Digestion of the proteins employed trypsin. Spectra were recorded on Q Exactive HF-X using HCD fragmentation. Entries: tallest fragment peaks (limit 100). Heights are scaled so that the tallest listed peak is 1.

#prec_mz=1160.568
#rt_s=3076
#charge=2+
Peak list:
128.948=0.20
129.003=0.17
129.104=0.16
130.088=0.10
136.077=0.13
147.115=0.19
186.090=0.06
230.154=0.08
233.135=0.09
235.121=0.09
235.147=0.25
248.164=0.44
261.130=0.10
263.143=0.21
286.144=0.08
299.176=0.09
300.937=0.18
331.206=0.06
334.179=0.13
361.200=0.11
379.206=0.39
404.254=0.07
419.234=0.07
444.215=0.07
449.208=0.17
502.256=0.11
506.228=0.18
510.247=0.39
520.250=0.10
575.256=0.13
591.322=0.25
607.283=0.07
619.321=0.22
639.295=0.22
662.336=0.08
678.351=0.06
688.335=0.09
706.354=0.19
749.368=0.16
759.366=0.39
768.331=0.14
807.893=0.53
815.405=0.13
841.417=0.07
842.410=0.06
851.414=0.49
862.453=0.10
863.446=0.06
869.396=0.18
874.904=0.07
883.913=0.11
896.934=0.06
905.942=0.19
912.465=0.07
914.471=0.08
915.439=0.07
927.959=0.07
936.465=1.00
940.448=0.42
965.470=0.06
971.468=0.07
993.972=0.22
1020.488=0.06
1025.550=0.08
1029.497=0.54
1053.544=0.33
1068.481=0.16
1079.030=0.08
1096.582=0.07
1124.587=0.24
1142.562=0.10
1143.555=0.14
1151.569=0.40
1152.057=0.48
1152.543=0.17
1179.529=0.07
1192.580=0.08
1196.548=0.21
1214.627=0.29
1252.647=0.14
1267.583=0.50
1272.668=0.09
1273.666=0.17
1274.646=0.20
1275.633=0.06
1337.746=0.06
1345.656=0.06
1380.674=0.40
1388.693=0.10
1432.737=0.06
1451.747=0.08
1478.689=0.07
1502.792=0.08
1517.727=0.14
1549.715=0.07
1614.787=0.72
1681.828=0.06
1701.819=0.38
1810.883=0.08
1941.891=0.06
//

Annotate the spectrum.
y1 +K (147.12), y2 +T (248.16), y3 +M (379.21), y4 +M (510.25), y5 +E (639.30), y6 +E (768.33), y7 +T (869.40), y9 +QA (1068.48), y10 +Q (1196.55), y11 +A (1267.58), y12 +L (1380.67), y13 +H (1517.73), y13++ (759.37), y14 +P (1614.79), y14++ (807.89), y15 +S (1701.82), y15++ (851.41), y17++ +GI (936.47), y18++ +D (993.97), y19++ +A (1029.50), y20++ +V (1079.03), b2 +YV (263.14), b3 +A (334.18), b4 +D (449.21), b5 +G (506.23), b6 +I (619.32), b7 +S (706.35), b9 +PH (940.45), b10 +L (1053.54), b11 +A (1124.59), b12 +Q (1252.65), b14 +QA (1451.75), b16 +TE (1681.83), b16++ (841.42), b17 +E (1810.88), b17++ (905.94), b18 +M (1941.89), b18++ (971.47), y1-H2O (129.10), y1-NH3 (130.09), y2-H2O (230.15), y3-H2O (361.20), y10-NH3 (1179.53), y15-H2O++ (842.41), y17-NH3++ (927.96), y19-H2O++ (1020.49), b7-H2O (688.34), b17-H2O++ (896.93), a2 (235.15), a6 (591.32), a7 (678.35), a9 (912.47), a10 (1025.55), precursor-H2O++ (1151.57), precursor-NH3++ (1152.06), int PH (235.12), int VAD (286.14), immonium Y (136.08)

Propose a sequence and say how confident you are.
YVADGISPHLAQQATEEMMTK
Reliability: confident